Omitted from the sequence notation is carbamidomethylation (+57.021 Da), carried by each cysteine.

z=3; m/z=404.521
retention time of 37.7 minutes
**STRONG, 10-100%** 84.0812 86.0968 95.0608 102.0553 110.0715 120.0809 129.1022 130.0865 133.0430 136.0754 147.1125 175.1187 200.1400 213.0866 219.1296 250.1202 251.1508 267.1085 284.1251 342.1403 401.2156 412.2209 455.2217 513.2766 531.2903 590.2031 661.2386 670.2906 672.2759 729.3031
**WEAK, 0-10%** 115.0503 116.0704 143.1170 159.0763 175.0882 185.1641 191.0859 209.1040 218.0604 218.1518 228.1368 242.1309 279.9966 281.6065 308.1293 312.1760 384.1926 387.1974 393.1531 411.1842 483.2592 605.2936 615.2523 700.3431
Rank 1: KAPDAGGCLHAD [firm]
Share of listed intensity explained: 40%
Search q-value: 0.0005
Measured neutral mass: 1210.541 Da
Specificity: one end was not made by the enzyme
Peaks accounted for: {"342.14": "y3", "455.22": "y4", "615.25": "y5", "308.13": "y5++", "672.28": "y6", "729.30": "y7", "200.14": "b2", "412.22": "b4", "483.26": "b5", "242.13": "b5++", "284.13": "internal APD", "84.08": "immonium K-NH3", "86.10": "immonium L/I", "110.07": "immonium H", "133.04": "immonium C(cam)"}

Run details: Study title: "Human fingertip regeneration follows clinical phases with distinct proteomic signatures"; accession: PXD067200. The sample under study is from Homo sapiens. Sample details: material: wound fluid; clinical group: fingertip amputation wound; treatment: silicone finger cap. Proteins were cut into peptides with trypsin. Source instrument: Q Exactive HF.